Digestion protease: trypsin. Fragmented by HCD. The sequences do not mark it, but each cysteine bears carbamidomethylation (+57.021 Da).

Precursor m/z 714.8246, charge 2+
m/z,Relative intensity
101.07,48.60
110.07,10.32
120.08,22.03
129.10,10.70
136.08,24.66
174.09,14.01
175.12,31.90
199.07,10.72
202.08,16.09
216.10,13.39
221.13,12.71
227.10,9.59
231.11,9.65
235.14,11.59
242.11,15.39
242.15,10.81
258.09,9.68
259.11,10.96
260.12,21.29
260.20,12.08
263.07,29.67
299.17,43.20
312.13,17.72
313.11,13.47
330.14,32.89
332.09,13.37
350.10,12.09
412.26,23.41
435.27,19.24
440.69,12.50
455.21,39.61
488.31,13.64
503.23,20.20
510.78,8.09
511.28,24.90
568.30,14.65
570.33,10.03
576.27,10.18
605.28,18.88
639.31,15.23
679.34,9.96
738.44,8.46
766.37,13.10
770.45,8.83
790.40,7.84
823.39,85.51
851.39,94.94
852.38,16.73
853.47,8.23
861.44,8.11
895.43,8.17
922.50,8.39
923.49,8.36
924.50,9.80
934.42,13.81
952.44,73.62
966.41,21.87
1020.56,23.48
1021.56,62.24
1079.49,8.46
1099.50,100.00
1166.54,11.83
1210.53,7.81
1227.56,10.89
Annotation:
mz,ion
175.12,y1
435.27,y3
679.34,y5
766.37,y6
823.39,y7
952.44,y8
1099.50,y9
1227.56,y10
202.08,b2
330.14,b3
934.42,y8-H2O
1210.53,y10-NH3
605.28,y10-H2O++
312.13,b3-H2O
313.11,b3-NH3
174.09,a2
101.07,Q immonium
120.08,F immonium
Peptide call: NSQFEGSEDFIR (99%)
Modified residues: none
Elemental formula: C61H89N17O23
Mass error: +2.0 ppm
Explained intensity: 41%
Cleavages seen: 8 of 11
Neutral mass: 1427.635 Da